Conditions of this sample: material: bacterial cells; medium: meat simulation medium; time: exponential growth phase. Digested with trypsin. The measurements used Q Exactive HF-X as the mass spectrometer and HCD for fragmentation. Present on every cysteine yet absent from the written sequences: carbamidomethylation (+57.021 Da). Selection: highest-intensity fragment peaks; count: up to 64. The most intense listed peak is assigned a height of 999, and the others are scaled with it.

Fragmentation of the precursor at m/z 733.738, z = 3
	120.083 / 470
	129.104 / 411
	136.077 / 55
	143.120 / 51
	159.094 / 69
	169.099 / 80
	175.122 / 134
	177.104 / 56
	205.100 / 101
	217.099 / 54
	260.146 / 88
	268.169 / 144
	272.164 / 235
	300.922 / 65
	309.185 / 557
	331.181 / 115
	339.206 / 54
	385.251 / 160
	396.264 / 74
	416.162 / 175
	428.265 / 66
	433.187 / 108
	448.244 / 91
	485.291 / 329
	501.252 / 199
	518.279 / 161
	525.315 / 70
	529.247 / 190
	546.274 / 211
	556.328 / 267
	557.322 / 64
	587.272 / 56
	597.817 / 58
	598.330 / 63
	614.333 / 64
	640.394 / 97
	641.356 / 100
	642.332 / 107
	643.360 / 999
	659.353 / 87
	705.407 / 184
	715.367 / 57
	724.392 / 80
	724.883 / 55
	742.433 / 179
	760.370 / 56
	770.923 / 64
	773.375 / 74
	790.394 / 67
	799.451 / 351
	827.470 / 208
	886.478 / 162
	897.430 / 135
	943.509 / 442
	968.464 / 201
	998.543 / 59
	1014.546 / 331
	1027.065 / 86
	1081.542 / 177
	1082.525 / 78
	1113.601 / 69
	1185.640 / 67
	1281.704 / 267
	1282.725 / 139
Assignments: y1 (175.122); y4 (428.265); y5 (485.291); y6 (556.328); y7 (643.360); y8 (742.433); y9 (799.451); y10 (886.478); y11 (943.509); y12 (1014.546); y13 (1113.601); y15 (1281.704); y15 2+ (641.356); y16 2+ (705.407); y17 2+ (770.923); y18 2+ (827.470); b2 (205.100); b5 (433.187); b6 (546.274); b7 (659.353); b8 (790.394); b12 (1185.640); b5-NH3 (416.162); b6-NH3 (529.247); b7-NH3 (642.332); b8-NH3 (773.375); b10-NH3 (998.543); a2 (177.104); a6 (518.279); PA internal (169.099); MK internal (260.146); PAV internal (268.169); PAVA internal (339.206); KPAV internal (396.264); immonium F (120.083)
Likeliest peptide: FGGGNILMKPAVAGSGVSAGGPVR - very strong
Modifications: none; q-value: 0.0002; Measured neutral mass: 2198.192 Da; Order not shown by the fragments: F1-G2, G3-N5, P10-A11, G21-V23